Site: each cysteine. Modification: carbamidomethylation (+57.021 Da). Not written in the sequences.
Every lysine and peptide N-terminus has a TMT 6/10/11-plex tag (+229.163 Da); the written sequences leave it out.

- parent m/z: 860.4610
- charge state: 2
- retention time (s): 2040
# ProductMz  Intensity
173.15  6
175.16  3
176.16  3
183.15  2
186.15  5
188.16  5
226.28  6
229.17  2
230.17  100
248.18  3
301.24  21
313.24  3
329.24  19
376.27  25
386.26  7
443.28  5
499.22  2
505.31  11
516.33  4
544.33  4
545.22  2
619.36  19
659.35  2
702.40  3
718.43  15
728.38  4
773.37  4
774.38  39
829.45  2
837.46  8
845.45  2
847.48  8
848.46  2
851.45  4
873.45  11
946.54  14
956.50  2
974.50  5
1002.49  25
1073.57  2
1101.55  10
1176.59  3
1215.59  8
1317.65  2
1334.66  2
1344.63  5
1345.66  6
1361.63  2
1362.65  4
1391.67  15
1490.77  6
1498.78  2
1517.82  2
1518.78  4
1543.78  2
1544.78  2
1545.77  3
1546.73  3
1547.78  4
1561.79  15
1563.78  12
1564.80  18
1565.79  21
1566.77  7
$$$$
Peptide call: VGGTS[Formyl]DVEVNEK [high, 90%]
Chemical formula: C67[13C]8H124N16[15N]2O27
Mass error: -1.0 ppm
Matched intensity: 68%
Cleavages seen: 11 of 11
Protein: 60 kDa heat shock protein, mitochondrial (HSPD1, P10809)
Position in protein: 406-417
Organism: Homo sapiens
Observed mass: 1718.907 Da
Marked peaks: intact tag (230.17), a1+ (301.24), b1+ (329.24), y1+ (376.27), b2+ (386.26), b3+ (443.28), y2+ (505.31), a4+ (516.33), b4+ (544.33), y3+ (619.36), b5+ (659.35), y4+ (718.43), b6+ (774.38), y5-H2O+ (829.45), y5+ (847.48), parent-H2O++ (851.45), b7+ (873.45), y6+ (946.54), a8+ (974.50), b8+ (1002.49), b9+ (1101.55), y8+ (1176.59), b10+ (1215.59), y10+ (1334.66), b11+ (1344.63), y11+ (1391.67)

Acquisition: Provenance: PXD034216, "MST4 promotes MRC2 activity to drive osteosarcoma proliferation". Derived from Homo sapiens. The sample: strain: SaOS-2; material: osteosarcoma cells; tmt mix: MST4 overexpression and empty vector control, three replicates each. For digestion, trypsin was used. Spectra from Orbitrap Fusion, fragmentation method HCD.